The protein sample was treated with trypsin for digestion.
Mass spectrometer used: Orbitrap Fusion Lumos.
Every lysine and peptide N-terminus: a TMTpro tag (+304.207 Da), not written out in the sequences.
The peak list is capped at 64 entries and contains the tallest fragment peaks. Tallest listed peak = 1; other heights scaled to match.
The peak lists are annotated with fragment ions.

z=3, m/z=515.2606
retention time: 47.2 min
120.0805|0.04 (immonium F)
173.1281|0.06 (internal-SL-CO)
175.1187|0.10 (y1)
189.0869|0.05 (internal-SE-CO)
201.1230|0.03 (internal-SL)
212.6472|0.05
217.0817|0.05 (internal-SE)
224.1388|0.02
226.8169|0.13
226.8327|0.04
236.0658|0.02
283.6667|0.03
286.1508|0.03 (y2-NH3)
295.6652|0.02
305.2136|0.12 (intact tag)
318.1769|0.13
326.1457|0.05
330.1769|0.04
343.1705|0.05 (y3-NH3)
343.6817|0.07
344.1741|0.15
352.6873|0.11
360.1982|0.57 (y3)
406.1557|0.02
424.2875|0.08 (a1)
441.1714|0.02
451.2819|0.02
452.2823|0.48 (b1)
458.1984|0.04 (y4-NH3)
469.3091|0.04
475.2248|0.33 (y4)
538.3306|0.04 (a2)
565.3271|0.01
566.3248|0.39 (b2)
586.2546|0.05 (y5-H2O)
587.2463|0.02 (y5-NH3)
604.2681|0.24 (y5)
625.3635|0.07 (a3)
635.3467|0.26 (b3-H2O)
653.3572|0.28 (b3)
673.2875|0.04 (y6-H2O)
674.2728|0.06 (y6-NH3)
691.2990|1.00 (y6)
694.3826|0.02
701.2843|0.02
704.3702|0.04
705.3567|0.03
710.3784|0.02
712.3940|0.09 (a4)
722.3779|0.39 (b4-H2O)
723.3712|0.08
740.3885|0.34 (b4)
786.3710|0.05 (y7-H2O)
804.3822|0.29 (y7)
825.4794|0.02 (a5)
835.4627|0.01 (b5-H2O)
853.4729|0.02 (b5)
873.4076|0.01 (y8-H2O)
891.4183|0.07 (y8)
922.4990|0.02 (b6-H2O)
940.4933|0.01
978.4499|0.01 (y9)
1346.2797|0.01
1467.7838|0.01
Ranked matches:
  FNSSLSEDGQR: 99%
Formula: C58[13C]7H103N17[15N]2O24
Share of listed intensity explained: 83%
Bond coverage: 9 of 10
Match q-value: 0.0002
Stretches of unproven order: G9-Q10